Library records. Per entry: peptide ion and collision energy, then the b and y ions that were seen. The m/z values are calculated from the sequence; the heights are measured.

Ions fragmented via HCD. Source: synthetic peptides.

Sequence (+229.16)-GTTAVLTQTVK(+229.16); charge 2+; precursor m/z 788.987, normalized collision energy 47
287.192	33	b1
376.276	53	y1
388.239	39	b2
475.344	14	y2
489.287	67	b3
560.324	100	b4
576.392	9	y3
659.393	46	b5
704.450	3	y4
772.477	13	b6
805.498	4	y5
873.524	4	b7
918.582	1	y6
1001.583	2	b8

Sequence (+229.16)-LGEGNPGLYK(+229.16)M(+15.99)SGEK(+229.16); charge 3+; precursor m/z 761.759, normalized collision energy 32
343.254	50	b1
376.276	50	y1
529.318	50	b3
562.340	25	y3
649.372	50	y4
700.383	100	b5
744.435	75	b10++
792.447	75	y10++
877.979	25	y12++
967.541	25	b8
971.011	50	y14++

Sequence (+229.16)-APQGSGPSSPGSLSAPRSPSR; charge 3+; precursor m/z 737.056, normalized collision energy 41
175.119	35	y1
262.151	2	y2
301.207	93	b1
350.198	8	y6++
359.204	17	y3
385.717	3	y7++
398.260	5	b2
446.236	21	y4
485.775	3	y9++
526.319	22	b3
529.291	2	y10++
557.802	2	y11++
583.340	20	b4
606.328	40	y12++
649.844	13	y13++
670.372	34	b5
693.360	5	y14++
699.390	17	y6
727.394	75	b6
741.887	20	y15++
770.397	26	y16++
813.913	13	y17++
842.424	43	y18++
857.459	7	y8
882.466	1	b17++
906.453	16	y19++
911.478	17	b8
925.982	1	b18++
954.980	100	y20++
998.510	20	b9
1018.024	12	b20++
1057.575	2	y10
1114.596	4	y11
1152.585	8	b11
1211.649	17	y12
1239.617	4	b12
1298.681	3	y13
1482.766	3	y15
1510.770	1	b15
1539.787	2	y16
1683.841	1	y18

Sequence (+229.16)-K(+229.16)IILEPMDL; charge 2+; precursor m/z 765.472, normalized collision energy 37
247.129	12	y2
378.169	7	y3
463.844	63	b4++
475.222	24	y4
528.365	100	b5++
576.891	49	b6++
587.428	28	b1
642.412	6	b7++
699.925	20	b8++
700.512	15	b2
813.596	24	b3
926.680	19	b4
1055.723	24	b5

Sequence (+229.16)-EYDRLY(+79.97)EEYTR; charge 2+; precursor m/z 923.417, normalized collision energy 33
175.119	68	y1
276.167	26	y2
359.213	50	b1
439.230	52	y3
522.276	31	b2
568.273	45	y4
605.269	38	y8++
637.303	100	b3
639.784	9	b7++
697.315	8	y5
704.305	19	b8++
744.314	40	y10++
785.837	11	b9++
793.404	13	b4
836.361	25	b10++
940.345	13	y6
1053.429	21	y7
1149.518	9	b6
1209.530	45	y8
1278.561	11	b7
1407.603	16	b8
1487.620	12	y10
1671.714	11	b10

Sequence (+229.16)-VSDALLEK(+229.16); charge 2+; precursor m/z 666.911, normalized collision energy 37
329.239	43	b1
376.276	58	y1
416.271	13	b2
505.318	43	y2
531.298	100	b3
602.335	51	b4
618.402	40	y3
715.419	58	b5
731.486	20	y4
802.524	55	y5
828.503	33	b6
917.551	12	y6
957.545	32	b7
1004.583	53	y7